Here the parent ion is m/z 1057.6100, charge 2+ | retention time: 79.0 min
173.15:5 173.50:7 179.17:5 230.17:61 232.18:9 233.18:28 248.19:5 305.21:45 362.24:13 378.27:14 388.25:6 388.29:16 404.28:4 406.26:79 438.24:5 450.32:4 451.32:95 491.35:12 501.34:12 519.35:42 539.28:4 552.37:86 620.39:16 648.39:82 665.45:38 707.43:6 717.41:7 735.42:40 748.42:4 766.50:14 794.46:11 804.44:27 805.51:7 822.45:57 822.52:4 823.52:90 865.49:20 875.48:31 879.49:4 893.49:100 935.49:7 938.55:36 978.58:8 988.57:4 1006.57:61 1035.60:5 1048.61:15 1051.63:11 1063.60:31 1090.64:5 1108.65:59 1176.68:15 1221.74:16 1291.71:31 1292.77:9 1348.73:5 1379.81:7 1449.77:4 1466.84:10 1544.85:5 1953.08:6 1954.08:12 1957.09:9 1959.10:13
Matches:
#1 [TMTpro]-TLESSAIGLDGTLTK[TMTpro] - 99%
Mods: a TMTpro tag on the N-terminus and a TMTpro tag on K15 | Chemical formula: C80[13C]14H162N18[15N]4O31 | Monoisotopic mass: 2113.2127 Da | Precursor mass error: -3.5 ppm | Share of listed intensity explained: 84% | Bond coverage: 14 of 14 | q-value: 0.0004 | Taxon: Rattus norvegicus | Residues whose order the peaks leave open: none
Peak identities:
y(1) 451.32
y(2) 552.37
y(3) 665.45
y(4) 766.50
y(5) 823.52
y(6) 938.55
y(7) 1051.63
y(8) 1108.65
y(9) 1221.74
y(10) 1292.77
y(11) 1379.81
y(12) 1466.84
b(1) 406.26
b(2) 519.35
b(3) 648.39
b(4) 735.42
b(5) 822.45
b(6) 893.49
b(7) 1006.57
b(8) 1063.60
b(9) 1176.68
b(10) 1291.71
b(11) 1348.73
b(12) 1449.77
y(5)-H2O 805.51
y(8)-H2O 1090.64
b(2)-H2O 501.34
b(4)-H2O 717.41
b(5)-H2O 804.44
b(6)-H2O 875.48
b(7)-H2O 988.57
b(13)-H2O 1544.85
a(1) 378.27
a(2) 491.35
a(3) 620.39
a(4) 707.43
a(5) 794.46
a(6) 865.49
a(7) 978.58
a(8) 1035.60
precursor-H2O 2+ 1048.61
whole tag 305.21

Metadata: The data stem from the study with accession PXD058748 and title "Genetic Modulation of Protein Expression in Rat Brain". This sample is of Rattus norvegicus origin. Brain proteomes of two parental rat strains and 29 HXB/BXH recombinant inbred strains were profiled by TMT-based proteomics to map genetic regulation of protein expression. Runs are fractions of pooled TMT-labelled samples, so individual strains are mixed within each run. Sample conditions: material: whole brain. The proteins underwent trypsin digestion. Spectra from Orbitrap Fusion, fragmentation method HCD.